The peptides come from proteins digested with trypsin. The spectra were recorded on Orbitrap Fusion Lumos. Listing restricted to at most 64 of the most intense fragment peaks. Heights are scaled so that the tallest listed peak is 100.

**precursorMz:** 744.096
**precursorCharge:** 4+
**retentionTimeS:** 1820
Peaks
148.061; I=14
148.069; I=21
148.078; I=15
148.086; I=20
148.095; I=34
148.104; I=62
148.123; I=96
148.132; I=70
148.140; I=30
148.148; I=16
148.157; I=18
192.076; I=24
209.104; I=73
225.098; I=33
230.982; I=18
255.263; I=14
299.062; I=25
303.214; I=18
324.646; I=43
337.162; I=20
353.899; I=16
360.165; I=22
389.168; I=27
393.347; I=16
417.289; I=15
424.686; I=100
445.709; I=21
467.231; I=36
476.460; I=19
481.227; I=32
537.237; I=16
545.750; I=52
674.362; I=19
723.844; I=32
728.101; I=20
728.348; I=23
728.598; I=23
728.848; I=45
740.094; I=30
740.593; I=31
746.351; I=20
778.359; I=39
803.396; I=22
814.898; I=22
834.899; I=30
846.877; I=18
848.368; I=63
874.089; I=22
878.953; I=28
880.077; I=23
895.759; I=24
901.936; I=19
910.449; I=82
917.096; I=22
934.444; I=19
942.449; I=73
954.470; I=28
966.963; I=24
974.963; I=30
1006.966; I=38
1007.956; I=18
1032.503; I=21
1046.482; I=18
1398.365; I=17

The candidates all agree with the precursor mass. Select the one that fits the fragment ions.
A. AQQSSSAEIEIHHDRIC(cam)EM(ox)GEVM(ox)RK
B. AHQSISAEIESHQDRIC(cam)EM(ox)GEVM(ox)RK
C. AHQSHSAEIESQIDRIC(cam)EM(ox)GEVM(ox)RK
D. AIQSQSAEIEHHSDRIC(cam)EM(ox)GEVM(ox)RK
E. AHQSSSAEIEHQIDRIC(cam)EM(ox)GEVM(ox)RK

Choose C, AHQSHSAEIESQIDRIC(cam)EM(ox)GEVM(ox)RK. b and y ions with a match: 5 for A, 6 for B, 15 for C, 4 for D and 7 for E.

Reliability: confident, 99%
Peak identities: b2 = 209.104 | y2 = 303.214 | b6 2+ = 324.646 | b3 = 337.162 | b7 2+ = 360.165 | b8 2+ = 424.686 | b9 2+ = 481.227 | b10-NH3 2+ = 537.237 | b10 2+ = 545.750 | precursor-CH4SO 4+ = 728.101 | precursor-CH4SO 4+ isotope = 728.348 | precursor-CH4SO 4+ 2nd isotope = 728.598 | precursor-CH4SO 4+ 3rd isotope = 728.848 | y12 2+ = 778.359 | y13 2+ = 834.899 | b8 = 848.368 | b16 2+ = 901.936 | y15-CH4SO 2+ = 910.449 | y15 2+ = 942.449 | y16-CH4SO 2+ = 974.963 | y16 2+ = 1006.966 | b18 2+ = 1046.482